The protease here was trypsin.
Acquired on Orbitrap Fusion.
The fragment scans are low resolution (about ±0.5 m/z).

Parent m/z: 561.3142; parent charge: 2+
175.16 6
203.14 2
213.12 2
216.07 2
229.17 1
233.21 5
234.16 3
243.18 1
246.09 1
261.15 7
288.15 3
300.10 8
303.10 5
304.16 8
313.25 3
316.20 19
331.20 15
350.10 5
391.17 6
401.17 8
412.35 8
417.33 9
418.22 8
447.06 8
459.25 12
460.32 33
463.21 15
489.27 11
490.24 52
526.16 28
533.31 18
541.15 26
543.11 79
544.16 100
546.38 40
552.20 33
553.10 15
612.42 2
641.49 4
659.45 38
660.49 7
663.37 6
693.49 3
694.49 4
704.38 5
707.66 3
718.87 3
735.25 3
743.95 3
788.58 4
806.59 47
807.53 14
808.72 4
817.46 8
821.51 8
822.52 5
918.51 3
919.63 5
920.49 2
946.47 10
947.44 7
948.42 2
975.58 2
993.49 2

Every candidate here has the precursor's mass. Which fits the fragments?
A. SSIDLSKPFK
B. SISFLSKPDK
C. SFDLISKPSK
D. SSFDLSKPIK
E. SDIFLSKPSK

SDIFLSKPSK, option E. For the b and y ions, the match counts are 7 for A, 3 for B, 9 for C, 4 for D and 13 for E.

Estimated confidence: 0.99
Ions assigned:
806.59	y7
546.38	y5
659.45	y6
552.20	precursor-H2O++
460.32	y8++
316.20	b3
463.21	b4
331.20	y3
807.53	y7 M+1
459.25	y4
660.49	y6 M+1
175.16	a2
663.37	b6
919.63	y8
641.49	y6-H2O
788.58	y7-H2O
313.25	y3-H2O
288.15	a3
234.16	y2
203.14	b2
920.49	y8 M+1
975.58	b9